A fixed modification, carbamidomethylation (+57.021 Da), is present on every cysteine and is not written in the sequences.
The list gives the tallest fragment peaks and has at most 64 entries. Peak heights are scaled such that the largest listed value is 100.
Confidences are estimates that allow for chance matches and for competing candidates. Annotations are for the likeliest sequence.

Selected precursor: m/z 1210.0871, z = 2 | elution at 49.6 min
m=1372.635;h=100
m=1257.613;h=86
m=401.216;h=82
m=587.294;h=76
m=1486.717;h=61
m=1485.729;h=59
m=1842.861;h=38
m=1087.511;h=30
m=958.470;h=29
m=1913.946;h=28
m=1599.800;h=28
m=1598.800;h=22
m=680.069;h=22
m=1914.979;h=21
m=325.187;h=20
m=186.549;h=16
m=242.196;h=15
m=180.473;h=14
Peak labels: y3 +PQ[+0.9840]R at 401.216; y4 +W at 587.294; y7 +ELE at 958.470; y8 +E at 1087.511; y10 +GL at 1257.613; y11 +D at 1372.635; y12 +L at 1485.729; y13 +L at 1598.800; y15 +DE at 1842.861; y16 +A at 1913.946; b3-H2O at 325.187; y13 13C at 1599.800
Call: ITQYADELLDGLEELEWPQ[+0.9840]R
Certainty: fairly high, 95%
Modifications: deamidation on Q19 | Chemical formula: C108H163N25O38 | Monoisotopic mass: 2418.1591 Da | Explained intensity: 80% | Bonds covered: 10 of 19 | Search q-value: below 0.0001 | Source protein: Leucine--tRNA ligase (leuS, A0A0D8FV22) | Organism: Ferrimicrobium acidiphilum | Measured neutral mass: 2418.160 Da | Order not fixed by the main ion series: I1-Y4, D6-E7, G11-L12, E14-E16, P18-R20

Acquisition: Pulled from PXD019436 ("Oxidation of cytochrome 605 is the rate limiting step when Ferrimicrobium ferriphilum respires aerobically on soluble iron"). The sample derives from Ferrimicrobium acidiphilum DSM 19497. Sample conditions: strain: DSM 19497; material: cells. The peptides come from proteins digested with trypsin. Which instrument and fragmentation? Orbitrap Fusion and HCD.